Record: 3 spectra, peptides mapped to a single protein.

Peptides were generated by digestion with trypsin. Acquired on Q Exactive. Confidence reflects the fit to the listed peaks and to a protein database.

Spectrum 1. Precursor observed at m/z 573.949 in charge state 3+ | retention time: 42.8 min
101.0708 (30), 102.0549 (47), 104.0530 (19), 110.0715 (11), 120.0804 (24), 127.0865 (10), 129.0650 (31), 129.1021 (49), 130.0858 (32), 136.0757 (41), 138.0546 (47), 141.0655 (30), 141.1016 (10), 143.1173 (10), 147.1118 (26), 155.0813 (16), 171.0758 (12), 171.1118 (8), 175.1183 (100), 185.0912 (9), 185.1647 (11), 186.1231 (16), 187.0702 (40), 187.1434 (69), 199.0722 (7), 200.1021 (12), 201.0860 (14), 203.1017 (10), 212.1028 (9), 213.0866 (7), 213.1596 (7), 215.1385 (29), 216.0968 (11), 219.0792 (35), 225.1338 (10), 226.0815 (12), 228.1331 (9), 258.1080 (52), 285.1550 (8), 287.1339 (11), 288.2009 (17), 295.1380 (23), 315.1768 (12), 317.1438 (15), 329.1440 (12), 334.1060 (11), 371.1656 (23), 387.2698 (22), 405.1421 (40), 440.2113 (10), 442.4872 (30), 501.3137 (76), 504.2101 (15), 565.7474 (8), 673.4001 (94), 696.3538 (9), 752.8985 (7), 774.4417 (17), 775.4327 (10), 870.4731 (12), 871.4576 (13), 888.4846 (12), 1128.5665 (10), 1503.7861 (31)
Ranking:
  ADAM[+15.9949]VAGAENTTANVLR (confidence 99%)
Peak annotations: imm E = 102.0549; imm M = 104.0530; y1 = 175.1183; b2 = 187.0702; AGA internal = 200.1021; VAG internal = 228.1331; b3 = 258.1080; ANV internal = 285.1550; TAN internal = 287.1339; y2 = 288.2009; NTT internal = 317.1438; AGAE internal = 329.1440; DAM[+15.9949] internal = 334.1060; y3 = 387.2698; b4 = 405.1421; b5-CH4SO = 440.2113; y4 = 501.3137; b5 = 504.2101; y6 = 673.4001; y7 = 774.4417; y8-H2O = 870.4731; y8-NH3 = 871.4576; y8 = 888.4846; y11-NH3 = 1128.5665

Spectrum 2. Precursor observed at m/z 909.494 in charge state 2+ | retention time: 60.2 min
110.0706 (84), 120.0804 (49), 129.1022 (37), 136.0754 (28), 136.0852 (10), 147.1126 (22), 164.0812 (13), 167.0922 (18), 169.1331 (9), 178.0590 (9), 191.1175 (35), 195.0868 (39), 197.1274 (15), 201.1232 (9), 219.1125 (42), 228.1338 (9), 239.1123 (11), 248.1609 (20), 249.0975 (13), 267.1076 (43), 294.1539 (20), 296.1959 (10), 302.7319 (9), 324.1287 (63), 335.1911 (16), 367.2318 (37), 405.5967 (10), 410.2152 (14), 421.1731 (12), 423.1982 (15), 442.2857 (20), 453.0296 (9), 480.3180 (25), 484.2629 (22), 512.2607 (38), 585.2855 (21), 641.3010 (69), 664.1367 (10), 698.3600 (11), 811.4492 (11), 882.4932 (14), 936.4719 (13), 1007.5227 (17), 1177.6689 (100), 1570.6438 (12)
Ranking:
  AFVGHEPVVALLSYSTK (confidence 99%)
Peak annotations: imm H = 110.0706; imm F = 120.0804; y1-H2O = 129.1022; imm Y = 136.0754; y1 = 147.1126; GH-CO internal = 167.0922; PV-CO internal = 169.1331; a2 = 191.1175; GH internal = 195.0868; PV internal = 197.1274; LS internal = 201.1232; b2 = 219.1125; HE-CO internal = 239.1123; y2 = 248.1609; HE-H2O internal = 249.0975; HE internal = 267.1076; VGH internal = 294.1539; PVV internal = 296.1959; GHE internal = 324.1287; y3 = 335.1911; PVVA internal = 367.2318; b8-H2O(2+) = 410.2152; VGHE internal = 423.1982; PVVAL internal = 480.3180; a5 = 484.2629; b5 = 512.2607; y5 = 585.2855; b6 = 641.3010; y6 = 698.3600; y7 = 811.4492; y8 = 882.4932; b10 = 1007.5227; y11 = 1177.6689

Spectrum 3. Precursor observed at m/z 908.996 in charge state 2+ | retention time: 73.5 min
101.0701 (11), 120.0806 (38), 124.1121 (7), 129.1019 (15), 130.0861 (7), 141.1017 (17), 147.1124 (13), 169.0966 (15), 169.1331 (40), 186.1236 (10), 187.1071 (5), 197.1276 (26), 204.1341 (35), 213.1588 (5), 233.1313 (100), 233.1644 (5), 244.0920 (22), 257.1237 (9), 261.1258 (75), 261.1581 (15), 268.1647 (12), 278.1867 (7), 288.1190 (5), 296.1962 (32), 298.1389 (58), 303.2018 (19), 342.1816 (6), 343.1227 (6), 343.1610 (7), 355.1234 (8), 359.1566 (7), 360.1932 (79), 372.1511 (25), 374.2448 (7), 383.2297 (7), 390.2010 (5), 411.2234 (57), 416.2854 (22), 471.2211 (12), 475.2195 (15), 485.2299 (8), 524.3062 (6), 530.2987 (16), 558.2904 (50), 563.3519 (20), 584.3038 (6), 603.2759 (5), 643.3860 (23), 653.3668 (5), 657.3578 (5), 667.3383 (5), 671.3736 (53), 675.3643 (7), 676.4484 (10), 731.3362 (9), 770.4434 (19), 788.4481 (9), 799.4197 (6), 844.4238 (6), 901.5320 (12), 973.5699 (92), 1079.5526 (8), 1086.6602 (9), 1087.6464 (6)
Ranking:
  M[+15.9949]LVDQQIPAELFLVGK (confidence 99%)
Peak annotations: imm Q = 101.0701; imm F = 120.0806; y1-H2O = 129.1019; y1-NH3 = 130.0861; PA-CO internal = 141.1017; y1 = 147.1124; PA internal = 169.0966; y2-H2O = 186.1236; y2-NH3 = 187.1071; b2-CH4SO = 197.1276; y2 = 204.1341; LV internal = 213.1588; a2 = 233.1313; LF-CO internal = 233.1644; DQ internal = 244.0920; QQ internal = 257.1237; b2 = 261.1258; LF internal = 261.1581; b3-CH4SO = 296.1962; PAE internal = 298.1389; y3 = 303.2018; b3-H2O = 342.1816; VDQ internal = 343.1610; b3 = 360.1932; DQQ internal = 372.1511; LFL internal = 374.2448; ELF internal = 390.2010; b4-CH4SO = 411.2234; y4 = 416.2854; VDQQ internal = 471.2211; b4 = 475.2195; PAELF internal = 558.2904; y5 = 563.3519; b5 = 603.2759; b6-CH4SO = 667.3383; PAELFL internal = 671.3736; b6 = 731.3362; y7-NH3 = 788.4481; b7 = 844.4238; y9 = 973.5699; y10 = 1086.6602

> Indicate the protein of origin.
Phosphate acetyltransferase (HMPREF9195_00377, A0AA87NUD3, Treponema medium).

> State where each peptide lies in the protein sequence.
MLVDQQIPAELFLVGK (34-49), ADAMVAGAENTTANVLR (119-135), AFVGHEPVVALLSYSTK (198-214).

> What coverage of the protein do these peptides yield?
15% of the protein: 50 of 335 residues.